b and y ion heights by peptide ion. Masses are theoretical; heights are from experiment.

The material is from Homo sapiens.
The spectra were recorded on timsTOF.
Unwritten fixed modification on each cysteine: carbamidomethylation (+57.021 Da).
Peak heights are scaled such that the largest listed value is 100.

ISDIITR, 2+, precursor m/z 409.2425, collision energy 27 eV
389.251[40.1%](y3) 429.234[26.6%](b4) 502.335[40.1%](y4) 617.362[100.0%](y5)
704.394[47.5%](y6)

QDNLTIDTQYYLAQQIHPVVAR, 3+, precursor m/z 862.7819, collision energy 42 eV
244.093[34.8%](b2) 358.136[34.8%](b3) 471.220[31.8%](b4) 524.307[45.5%](y9^2)
541.346[42.9%](y5) 559.825[29.6%](y10^2) 572.267[48.1%](b5) 616.367[70.4%](y11^2)
678.405[100.0%](y6) 697.899[42.9%](y12^2) 779.430[40.3%](y13^2) 791.489[44.2%](y7)
800.378[35.6%](b7) 893.984[17.2%](y15^2) 919.547[19.3%](y8) 951.497[33.5%](y16^2)
1008.039[70.0%](y17^2) 1029.485[24.5%](b9) 1047.606[22.3%](y9) 1058.563[36.9%](y18^2)
1115.105[27.9%](y19^2) 1118.643[26.2%](y10) 1172.126[29.6%](y20^2) 1231.727[10.7%](y11)

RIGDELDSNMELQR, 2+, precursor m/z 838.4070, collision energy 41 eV
303.178[39.0%](y2) 442.241[100.0%](b4) 545.304[60.2%](y4) 571.283[55.3%](b5)
790.388[64.2%](y6) 799.394[32.5%](b7) 877.420[67.5%](y7) 886.427[52.8%](b8)
1105.531[52.8%](y9) 1234.573[39.0%](y10) 1260.552[17.1%](b11)

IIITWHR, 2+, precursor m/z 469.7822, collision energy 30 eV
498.257[89.1%](y3) 599.305[32.1%](y4) 712.389[100.0%](y5) 764.445[13.3%](b6)
825.473[80.6%](y6)

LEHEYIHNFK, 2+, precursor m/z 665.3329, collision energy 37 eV
243.134[78.8%](b2) 380.193[75.6%](b3) 408.224[52.0%](y3) 509.235[59.9%](b4)
545.283[48.0%](y4) 658.367[70.8%](y5) 672.299[78.8%](b5) 785.383[51.2%](b6)
821.430[70.8%](y6) 922.442[26.8%](b7) 950.473[100.0%](y7) 1087.532[21.3%](y8)

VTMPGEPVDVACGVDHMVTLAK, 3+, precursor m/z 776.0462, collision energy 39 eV
331.234[32.3%](y3) 429.217[36.1%](b4) 432.282[25.9%](y4) 457.742[40.3%](y8^2)
486.238[9.1%](b5) 531.350[20.5%](y5) 615.281[19.8%](b6) 651.321[12.5%](y12^2)
662.391[26.2%](y6) 700.855[25.1%](y13^2) 758.368[31.6%](y14^2) 799.449[11.4%](y7)
807.903[31.9%](y15^2) 832.874[17.1%](b16^2) 856.429[51.3%](y16^2) 914.476[32.3%](y8)
920.950[23.6%](y17^2) 926.429[28.9%](b9) 949.461[46.4%](y18^2) 997.987[100.0%](y19^2)
1063.508[26.2%](y20^2) 1070.566[20.5%](y10) 1230.597[8.7%](y11) 1301.634[16.0%](y12)
1400.703[8.7%](y13)

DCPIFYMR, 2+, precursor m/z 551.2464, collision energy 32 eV
276.065[12.9%](b2) 306.159[12.7%](y2) 469.223[23.0%](y3) 486.202[9.3%](b4)
616.291[68.3%](y4) 729.375[14.7%](y5) 826.428[100.0%](y6)

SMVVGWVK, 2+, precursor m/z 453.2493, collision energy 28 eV
246.181[72.9%](y2) 432.261[84.7%](y3) 489.282[40.0%](y4) 588.350[100.0%](y5)
687.419[57.7%](y6)

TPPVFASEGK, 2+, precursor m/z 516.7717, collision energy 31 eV
420.209[26.4%](y4) 542.297[19.6%](b5) 613.334[26.8%](b6) 638.314[36.0%](y6)
737.383[18.8%](y7) 834.436[100.0%](y8) 931.488[26.4%](y9)